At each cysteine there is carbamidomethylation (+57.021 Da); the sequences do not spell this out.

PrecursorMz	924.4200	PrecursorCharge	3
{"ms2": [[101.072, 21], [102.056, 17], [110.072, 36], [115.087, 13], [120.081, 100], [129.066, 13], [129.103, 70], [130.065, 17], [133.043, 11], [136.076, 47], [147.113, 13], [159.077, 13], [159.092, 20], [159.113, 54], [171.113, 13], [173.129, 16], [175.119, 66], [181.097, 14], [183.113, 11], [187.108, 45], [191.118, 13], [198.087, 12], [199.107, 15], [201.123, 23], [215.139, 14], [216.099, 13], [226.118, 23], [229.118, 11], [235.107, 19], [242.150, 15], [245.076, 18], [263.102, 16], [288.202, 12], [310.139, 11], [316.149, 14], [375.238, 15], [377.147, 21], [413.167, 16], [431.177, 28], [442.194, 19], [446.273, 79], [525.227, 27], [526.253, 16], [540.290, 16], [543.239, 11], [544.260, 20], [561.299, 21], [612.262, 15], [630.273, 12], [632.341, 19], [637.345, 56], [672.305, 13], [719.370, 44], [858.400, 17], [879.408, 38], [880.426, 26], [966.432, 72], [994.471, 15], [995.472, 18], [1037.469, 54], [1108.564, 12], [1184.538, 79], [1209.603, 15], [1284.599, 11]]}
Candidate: SVEDLQWSPTEN[+0.9840]TVFASCSADASIR
Estimated probability: 95%
Could also be: n/a
Calculated mass: 2770.2392 Da
Intensity explained: 60%
From protein: Glutamate-rich WD repeat-containing protein 1 (GRWD1, Q9BQ67)
Protein's organism: Homo sapiens
Neutral mass: 2770.238 Da
Order not shown by the fragments: S1-V2, Q6-W7, S8-V14, S17-C18
Annotation: 120.081 is immonium F; 1184.538 is y11; 446.273 is y4; 966.432 is y9; 175.119 is y1; 1037.469 is y10; 159.113 is a2; 187.108 is b2; 719.370 is y7; 431.177 is b4; 201.123 is internal-TV; 101.072 is immonium Q; 561.299 is y5; 159.092 is immonium W; 544.260 is b5; 632.341 is y6; 245.076 is internal-ED; 858.400 is b7; 102.056 is immonium E; 526.253 is b5-H2O; 173.129 is internal-TV-CO; 413.167 is b4-H2O; 375.238 is y3; 242.150 is internal-LQ; 199.107 is internal-PT; 181.097 is internal-PT-H2O; 316.149 is b3; 171.113 is internal-PT-CO; 159.077 is internal-AS; 288.202 is y2; 133.043 is immonium C(cam); 183.113 is internal-TV-H2O; 229.118 is internal-VE

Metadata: Sample source (organism): Homo sapiens. Protein cleavage by trypsin. Fragmentation by HCD.